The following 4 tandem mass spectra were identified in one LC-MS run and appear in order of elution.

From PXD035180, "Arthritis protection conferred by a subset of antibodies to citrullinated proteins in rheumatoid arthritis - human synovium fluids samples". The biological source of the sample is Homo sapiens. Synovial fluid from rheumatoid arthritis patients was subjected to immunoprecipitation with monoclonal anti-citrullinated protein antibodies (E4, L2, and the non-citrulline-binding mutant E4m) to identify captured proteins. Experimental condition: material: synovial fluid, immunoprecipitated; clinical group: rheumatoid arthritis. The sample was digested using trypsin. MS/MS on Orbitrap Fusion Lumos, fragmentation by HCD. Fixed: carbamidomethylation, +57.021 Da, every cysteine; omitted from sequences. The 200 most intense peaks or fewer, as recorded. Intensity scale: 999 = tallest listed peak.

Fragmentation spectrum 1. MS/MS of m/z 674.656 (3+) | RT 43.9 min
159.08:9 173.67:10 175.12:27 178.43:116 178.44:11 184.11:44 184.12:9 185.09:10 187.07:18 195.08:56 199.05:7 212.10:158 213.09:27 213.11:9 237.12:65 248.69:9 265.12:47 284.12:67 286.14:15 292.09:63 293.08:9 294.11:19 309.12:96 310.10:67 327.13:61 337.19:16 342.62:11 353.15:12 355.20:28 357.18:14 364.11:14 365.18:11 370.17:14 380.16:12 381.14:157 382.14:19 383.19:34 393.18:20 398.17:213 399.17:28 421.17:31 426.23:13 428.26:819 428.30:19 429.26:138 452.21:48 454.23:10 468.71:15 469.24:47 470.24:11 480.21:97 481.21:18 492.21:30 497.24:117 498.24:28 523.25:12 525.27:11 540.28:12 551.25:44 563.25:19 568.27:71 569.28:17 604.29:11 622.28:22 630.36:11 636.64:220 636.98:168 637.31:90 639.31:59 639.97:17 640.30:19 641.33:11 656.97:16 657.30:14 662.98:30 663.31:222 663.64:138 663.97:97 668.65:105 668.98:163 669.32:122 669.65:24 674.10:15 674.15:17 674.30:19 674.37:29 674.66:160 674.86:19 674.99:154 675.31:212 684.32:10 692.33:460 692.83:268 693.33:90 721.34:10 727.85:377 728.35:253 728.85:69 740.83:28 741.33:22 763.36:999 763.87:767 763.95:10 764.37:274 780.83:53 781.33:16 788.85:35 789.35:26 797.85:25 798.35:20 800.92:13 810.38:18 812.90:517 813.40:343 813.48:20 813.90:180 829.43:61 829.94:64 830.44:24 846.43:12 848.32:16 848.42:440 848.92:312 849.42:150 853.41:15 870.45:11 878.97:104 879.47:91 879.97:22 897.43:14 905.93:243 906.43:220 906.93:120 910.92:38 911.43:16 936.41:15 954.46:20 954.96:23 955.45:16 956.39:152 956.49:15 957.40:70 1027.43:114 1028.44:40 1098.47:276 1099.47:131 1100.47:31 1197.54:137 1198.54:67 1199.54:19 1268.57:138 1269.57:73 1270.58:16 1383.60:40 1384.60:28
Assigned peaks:
- y13^2+, 763.36
- y4, 428.26
- y13^2+ isotope, 763.87
- y14^2+, 812.90
- y11^2+, 692.33
- y15^2+, 848.42
- y12^2+, 727.85
- y14^2+ isotope, 813.40
- y15^2+ isotope, 848.92
- y13^2+ 2nd isotope, 764.37
- y11^2+ isotope, 692.83
- y12^2+ isotope, 728.35
- y16^2+, 905.93
- y16^2+ isotope, 906.43
- y17^3+, 636.64
- b4, 398.17
- y14^2+ 2nd isotope, 813.90
- y17^3+ isotope, 636.98
- parent-NH3^3+, 668.98
- parent^3+, 674.66
- b2, 212.10
- b4-NH3, 381.14
- parent^3+ isotope, 674.99
- y15^2+ 2nd isotope, 849.42
- y4 isotope, 429.26
- parent-NH3^3+ isotope, 669.32
- y16^2+ 2nd isotope, 906.93
- b5, 497.24
- parent-H2O^3+, 668.65
- b5-NH3, 480.21
- b3-H2O, 309.12
- y11^2+ 2nd isotope, 693.33
- y17^3+ 2nd isotope, 637.31
- b6, 568.27
- y12^2+ 2nd isotope, 728.85
- internal PDA, 284.12
- b3-NH3, 310.10
- internal YT-CO, 237.12
- b3, 327.13
- b7, 639.31
- b2-NH3, 195.08
- internal YT, 265.12
- a5, 469.24
- b6-NH3, 551.25
- a2, 184.11
- b14-H2O^2+, 788.85
- internal PDAV, 383.19
- b4 isotope, 399.17
- b5 isotope, 498.24
- y1, 175.12
- internal PD, 213.09
- b14-H2O^2+ isotope, 789.35
- b14^2+, 797.85
- parent-NH3^3+ 2nd isotope, 669.65
- y17^2+ isotope, 954.96
- b7-NH3, 622.28
- b14^2+ isotope, 798.35
- y17^2+, 954.46
- b4-NH3 isotope, 382.14
- b5-NH3 isotope, 481.21
- internal DA, 187.07
- b6 isotope, 569.28
- y17^2+ 2nd isotope, 955.45
- internal DAV, 286.14
- a4, 370.17
- internal DAVA, 357.18
- a6, 540.28
- b4-H2O, 380.16
- a5 isotope, 470.24
- y16^3+, 604.29
- internal PDAVA, 454.23
- internal PD-CO, 185.09
- b2 isotope, 213.11
- internal DA-CO, 159.08
Interpretation: NPDAVAAPYCYTRDPGVR
Probability: 0.99

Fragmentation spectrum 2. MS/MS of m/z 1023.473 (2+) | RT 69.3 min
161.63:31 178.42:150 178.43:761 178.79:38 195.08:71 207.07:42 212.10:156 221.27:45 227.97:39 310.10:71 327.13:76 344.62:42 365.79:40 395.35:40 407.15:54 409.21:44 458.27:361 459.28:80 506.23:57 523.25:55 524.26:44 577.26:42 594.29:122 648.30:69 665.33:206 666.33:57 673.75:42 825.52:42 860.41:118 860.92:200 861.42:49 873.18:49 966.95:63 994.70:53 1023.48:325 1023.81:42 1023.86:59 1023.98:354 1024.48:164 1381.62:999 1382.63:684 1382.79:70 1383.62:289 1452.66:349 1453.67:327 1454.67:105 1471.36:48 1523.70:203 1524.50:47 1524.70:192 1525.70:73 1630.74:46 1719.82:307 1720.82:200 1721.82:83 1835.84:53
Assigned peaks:
- y11, 1381.62
- y11 isotope, 1382.63
- y4, 458.27
- parent^2+ isotope, 1023.98
- y12, 1452.66
- y12 isotope, 1453.67
- parent^2+, 1023.48
- y15, 1719.82
- y11 2nd isotope, 1383.62
- b7, 665.33
- y13, 1523.70
- y15^2+ isotope, 860.92
- y15 isotope, 1720.82
- y13 isotope, 1524.70
- parent^2+ 2nd isotope, 1024.48
- b2, 212.10
- b6, 594.29
- y15^2+, 860.41
- y12 2nd isotope, 1454.67
- y15 2nd isotope, 1721.82
- y4 isotope, 459.28
- b3, 327.13
- y13 2nd isotope, 1525.70
- b2-NH3, 195.08
- b3-NH3, 310.10
- b7-NH3, 648.30
- b7 isotope, 666.33
- b5-NH3, 506.23
- b5, 523.25
- b4-NH3, 407.15
- y15^2+ 2nd isotope, 861.42
- internal PDPV, 409.21
- b6-NH3, 577.26
Interpretation: NPDPVAAPWCYTTDPSVR
Probability: 0.90

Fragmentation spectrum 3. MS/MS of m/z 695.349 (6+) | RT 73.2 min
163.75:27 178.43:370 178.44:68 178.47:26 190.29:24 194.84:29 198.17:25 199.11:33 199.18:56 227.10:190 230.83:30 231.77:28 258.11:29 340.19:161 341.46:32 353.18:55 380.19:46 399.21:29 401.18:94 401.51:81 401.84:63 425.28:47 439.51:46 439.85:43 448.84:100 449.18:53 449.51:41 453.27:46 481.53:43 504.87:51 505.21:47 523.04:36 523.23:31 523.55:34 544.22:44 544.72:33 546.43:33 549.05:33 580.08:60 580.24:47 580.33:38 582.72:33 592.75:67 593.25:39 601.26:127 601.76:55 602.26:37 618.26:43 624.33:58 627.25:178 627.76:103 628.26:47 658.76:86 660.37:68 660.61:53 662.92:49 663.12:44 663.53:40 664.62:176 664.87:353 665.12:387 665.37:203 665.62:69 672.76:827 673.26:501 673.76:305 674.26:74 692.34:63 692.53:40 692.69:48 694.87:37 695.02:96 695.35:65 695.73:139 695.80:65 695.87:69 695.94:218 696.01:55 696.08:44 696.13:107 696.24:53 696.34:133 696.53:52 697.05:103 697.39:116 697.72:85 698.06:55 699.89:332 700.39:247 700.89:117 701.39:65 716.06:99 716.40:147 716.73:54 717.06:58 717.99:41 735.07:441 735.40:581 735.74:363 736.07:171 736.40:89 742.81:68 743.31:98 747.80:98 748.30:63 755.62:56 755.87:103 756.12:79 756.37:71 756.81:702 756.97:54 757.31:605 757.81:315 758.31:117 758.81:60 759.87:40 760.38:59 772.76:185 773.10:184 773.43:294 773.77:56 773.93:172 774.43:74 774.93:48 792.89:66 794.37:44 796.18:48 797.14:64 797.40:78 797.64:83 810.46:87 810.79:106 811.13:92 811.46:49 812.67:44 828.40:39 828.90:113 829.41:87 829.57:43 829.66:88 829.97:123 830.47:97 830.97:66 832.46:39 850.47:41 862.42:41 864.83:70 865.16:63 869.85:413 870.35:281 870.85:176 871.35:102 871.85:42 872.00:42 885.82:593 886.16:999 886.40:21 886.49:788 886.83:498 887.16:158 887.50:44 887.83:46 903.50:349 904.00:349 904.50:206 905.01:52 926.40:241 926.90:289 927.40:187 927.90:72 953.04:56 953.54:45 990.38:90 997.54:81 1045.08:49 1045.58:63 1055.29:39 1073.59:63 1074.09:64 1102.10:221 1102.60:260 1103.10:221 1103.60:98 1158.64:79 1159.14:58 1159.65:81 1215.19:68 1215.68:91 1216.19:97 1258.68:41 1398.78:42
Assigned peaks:
- y24^3+ isotope, 886.16
- b11^2+, 672.76
- y24^3+ 2nd isotope, 886.49
- b13^2+, 756.81
- b13^2+ isotope, 757.31
- y24^3+, 885.82
- y20^3+ isotope, 735.40
- b11^2+ isotope, 673.26
- y24^3+ 3rd isotope, 886.83
- y20^3+, 735.07
- b15^2+, 869.85
- y20^3+ 2nd isotope, 735.74
- y15^2+, 903.50
- y15^2+ isotope, 904.00
- y12^2+, 699.89
- b13^2+ 2nd isotope, 757.81
- b11^2+ 2nd isotope, 673.76
- y13^2+, 773.43
- b16^2+ isotope, 926.90
- b15^2+ isotope, 870.35
- y20^2+ isotope, 1102.60
- y12^2+ isotope, 700.39
- b16^2+, 926.40
- y20^2+, 1102.10
- y20^2+ 2nd isotope, 1103.10
- y15^2+ 2nd isotope, 904.50
- internal PE, 227.10
- b16^2+ 2nd isotope, 927.40
- y21^3+, 772.76
- y21^3+ isotope, 773.10
- b15^2+ 2nd isotope, 870.85
- y13^2+ isotope, 773.93
- y20^3+ 3rd isotope, 736.07
- internal PEL, 340.19
- y19^3+ isotope, 716.40
- y14^2+, 829.97
- b13^2+ 3rd isotope, 758.31
- y12^2+ 2nd isotope, 700.89
- y18^3+ isotope, 697.39
- y22^3+ isotope, 810.79
- y18^3+, 697.05
- b15^2+ 3rd isotope, 871.35
- b11^3+, 448.84
- y19^3+, 716.06
- b13-H2O^2+, 747.80
- y20^2+ 3rd isotope, 1103.60
- y22^2+ 2nd isotope, 1216.19
- y14^2+ isotope, 830.47
- y22^3+ 2nd isotope, 811.13
- y22^2+ isotope, 1215.68
- b8, 990.38
- y22^3+, 810.46
- y18^3+ 2nd isotope, 697.72
- y21^2+ 2nd isotope, 1159.65
- y21^2+, 1158.64
- y13^2+ 2nd isotope, 774.43
- b11^2+ 3rd isotope, 674.26
- b16^2+ 3rd isotope, 927.90
- y22^2+, 1215.19
- b10^2+, 592.75
- y14^2+ 2nd isotope, 830.97
- parent^6+, 695.35
- y12^2+ 3rd isotope, 701.39
- y19^2+ isotope, 1074.09
- parent-H2O^6+, 692.34
- y18^2+ isotope, 1045.58
- y19^2+, 1073.59
- b13-H2O^2+ isotope, 748.30
- y19^3+ 3rd isotope, 717.06
- y21^2+ isotope, 1159.14
- y16^2+, 953.04
- y18^3+ 3rd isotope, 698.06
- y19^3+ 2nd isotope, 716.73
- b11^3+ isotope, 449.18
- y15^2+ 3rd isotope, 905.01
- b13^3+, 504.87
- y18^2+, 1045.08
- y22^3+ 3rd isotope, 811.46
- y13^2+ 3rd isotope, 774.93
- b15^3+, 580.24
- internal CDKT, 505.21
- internal PELL, 453.27
- y16^2+ isotope, 953.54
- b9^2+, 544.22
- y12, 1398.78
- b11^3+ 2nd isotope, 449.51
- b10^2+ isotope, 593.25
- internal PE-CO, 199.11
- b9^2+ isotope, 544.72
- internal PPCPA, 523.23
Interpretation: SCDKTHTCPPCPAPELLGGPSVFLFPPKPKDTLM[Oxidation]ISR
Probability: 0.90

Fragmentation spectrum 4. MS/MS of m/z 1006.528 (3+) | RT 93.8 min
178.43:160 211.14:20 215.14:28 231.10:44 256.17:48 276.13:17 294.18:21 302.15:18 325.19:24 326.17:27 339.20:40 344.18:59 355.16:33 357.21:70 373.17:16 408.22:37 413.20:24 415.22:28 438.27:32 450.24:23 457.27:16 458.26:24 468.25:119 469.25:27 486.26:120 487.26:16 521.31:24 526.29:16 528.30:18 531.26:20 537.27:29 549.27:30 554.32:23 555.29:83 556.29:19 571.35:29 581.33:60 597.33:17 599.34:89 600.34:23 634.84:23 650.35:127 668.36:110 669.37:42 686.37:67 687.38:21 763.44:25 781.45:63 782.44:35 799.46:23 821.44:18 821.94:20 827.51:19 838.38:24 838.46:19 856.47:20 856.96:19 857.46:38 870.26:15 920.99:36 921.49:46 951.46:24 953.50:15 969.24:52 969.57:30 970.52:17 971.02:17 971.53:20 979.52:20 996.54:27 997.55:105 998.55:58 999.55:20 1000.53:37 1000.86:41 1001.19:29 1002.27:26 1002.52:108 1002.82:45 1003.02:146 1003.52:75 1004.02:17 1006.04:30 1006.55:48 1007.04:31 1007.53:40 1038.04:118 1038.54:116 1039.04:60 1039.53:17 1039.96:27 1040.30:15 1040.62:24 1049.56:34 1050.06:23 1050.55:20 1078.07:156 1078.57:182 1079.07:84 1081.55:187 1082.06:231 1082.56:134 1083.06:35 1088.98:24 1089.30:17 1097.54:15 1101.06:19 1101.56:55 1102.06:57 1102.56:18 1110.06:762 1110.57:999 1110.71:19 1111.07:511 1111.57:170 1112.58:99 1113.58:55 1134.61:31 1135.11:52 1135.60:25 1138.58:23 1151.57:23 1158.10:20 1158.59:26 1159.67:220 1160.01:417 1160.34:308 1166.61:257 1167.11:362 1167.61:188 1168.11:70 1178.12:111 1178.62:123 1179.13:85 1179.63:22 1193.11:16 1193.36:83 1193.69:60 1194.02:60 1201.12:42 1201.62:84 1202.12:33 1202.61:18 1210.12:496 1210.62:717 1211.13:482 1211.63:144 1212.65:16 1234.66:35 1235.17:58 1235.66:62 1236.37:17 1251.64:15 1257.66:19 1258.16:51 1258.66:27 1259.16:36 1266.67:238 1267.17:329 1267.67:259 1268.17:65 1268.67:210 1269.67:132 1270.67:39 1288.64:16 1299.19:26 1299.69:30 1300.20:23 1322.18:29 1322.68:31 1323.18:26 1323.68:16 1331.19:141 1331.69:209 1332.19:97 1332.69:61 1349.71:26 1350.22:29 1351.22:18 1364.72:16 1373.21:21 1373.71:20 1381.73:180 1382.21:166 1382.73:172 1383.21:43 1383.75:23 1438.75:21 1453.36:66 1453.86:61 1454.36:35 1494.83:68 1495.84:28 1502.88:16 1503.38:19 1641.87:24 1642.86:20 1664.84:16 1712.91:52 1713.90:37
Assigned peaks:
- y20^2+ isotope, 1110.57
- y20^2+, 1110.06
- y22^2+ isotope, 1210.62
- y20^2+ 2nd isotope, 1111.07
- y22^2+, 1210.12
- y22^2+ 2nd isotope, 1211.13
- y21^2+ isotope, 1167.11
- y23^2+ isotope, 1267.17
- y23^2+ 2nd isotope, 1267.67
- y21^2+, 1166.61
- y23^2+, 1266.67
- y19^2+ isotope, 1082.06
- y24^2+ isotope, 1331.69
- y21^2+ 2nd isotope, 1167.61
- y19^2+, 1081.55
- y20-CH4SO^2+ isotope, 1078.57
- y20^2+ 3rd isotope, 1111.57
- y20-CH4SO^2+, 1078.07
- y17^2+ isotope, 1003.02
- y22^2+ 3rd isotope, 1211.63
- y24^2+, 1331.19
- y19^2+ 2nd isotope, 1082.56
- y22-CH4SO^2+ isotope, 1178.62
- b5, 486.26
- b5-H2O, 468.25
- y18^2+, 1038.04
- y18^2+ isotope, 1038.54
- y22-CH4SO^2+, 1178.12
- b7-H2O, 668.36
- y17^2+, 1002.52
- y8, 997.55
- y24^2+ 2nd isotope, 1332.19
- b6, 599.34
- y22-CH4SO^2+ 2nd isotope, 1179.13
- y20-CH4SO^2+ 2nd isotope, 1079.07
- y22-NH3^2+, 1201.62
- y4, 555.29
- y17^2+ 2nd isotope, 1003.52
- y21^2+ 3rd isotope, 1168.11
- b4, 357.21
- y13, 1494.83
- b7, 686.37
- y23^2+ 3rd isotope, 1268.17
- b8-H2O, 781.45
- y23-CH4SO^2+ 2nd isotope, 1235.66
- y24^2+ 3rd isotope, 1332.69
- y18^2+ 2nd isotope, 1039.04
- b6-H2O, 581.33
- internal LTE, 344.18
- y23-CH4SO^2+ isotope, 1235.17
- y8 isotope, 998.55
- y20-NH3^2+ isotope, 1102.06
- y20-NH3^2+, 1101.56
- y15, 1712.91
- y21-CH4SO^2+ isotope, 1135.11
- y23-H2O^2+ isotope, 1258.16
- b3, 256.17
- y18-CH4SO^2+ isotope, 1006.55
- y16^2+ isotope, 921.49
- internal TE, 231.10
- b7-H2O isotope, 669.37
- y22-H2O^2+, 1201.12
- parent-H2O^3+ isotope, 1000.86
- b4-H2O, 339.20
- y15^2+ isotope, 857.46
- y3, 408.22
- parent-H2O^3+, 1000.53
- y15 isotope, 1713.90
- y16^2+, 920.99
- y23-H2O^2+ 3rd isotope, 1259.16
- y23-CH4SO^2+, 1234.66
- y19^2+ 3rd isotope, 1083.06
- y19-CH4SO^2+, 1049.56
- y22-NH3^2+ isotope, 1202.12
- y21-CH4SO^2+, 1134.61
- y24-H2O^2+ isotope, 1322.68
- y18-CH4SO^2+, 1006.04
- y24-CH4SO^2+ isotope, 1299.69
- y24-H2O^2+, 1322.18
- parent-H2O^3+ 2nd isotope, 1001.19
- a6, 571.35
- internal ALTE, 415.22
- y13 isotope, 1495.84
- internal LT, 215.14
- b11-H2O, 996.54
- y23-H2O^2+ 2nd isotope, 1258.66
- b5-H2O isotope, 469.25
- internal LTE-H2O, 326.17
- y24-CH4SO^2+, 1299.19
- y24-H2O^2+ 2nd isotope, 1323.18
- a5, 458.26
- y14, 1641.87
- b6 isotope, 600.34
- b8, 799.46
- y19-CH4SO^2+ isotope, 1050.06
- y11^2+, 634.84
- y24-CH4SO^2+ 2nd isotope, 1300.20
- y22-CH4SO^2+ 3rd isotope, 1179.63
- b7 isotope, 687.38
- y2, 294.18
- y25-NH3^2+, 1373.21
- b9, 856.47
- y19-CH4SO^2+ 2nd isotope, 1050.55
- y21-NH3^2+, 1158.10
- y25-NH3^2+ isotope, 1373.71
- y8 2nd isotope, 999.55
- y14 isotope, 1642.86
- y14^2+ isotope, 821.94
- y17-CH4SO^2+ 2nd isotope, 971.53
- y20-H2O^2+, 1101.06
- b9-H2O, 838.46
- y4 isotope, 556.29
- y23-H2O^2+, 1257.66
- y15^2+, 856.96
- y14^2+, 821.44
- y20-NH3^2+ 2nd isotope, 1102.56
- y22-NH3^2+ 2nd isotope, 1202.61
- y17-CH4SO^2+ isotope, 971.02
- y17-CH4SO^2+, 970.52
- y17^2+ 3rd isotope, 1004.02
- y10-H2O^2+, 597.33
- internal LTEL, 457.27
- y12-NH3, 1364.72
- b13-NH3, 1288.64
- b5 isotope, 487.26
- y24-H2O^2+ 3rd isotope, 1323.68
- y11-NH3, 1251.64
Interpretation: AALTELSLGSAYQAM[Oxidation]ILGVDSKNIFNFK
Probability: 0.99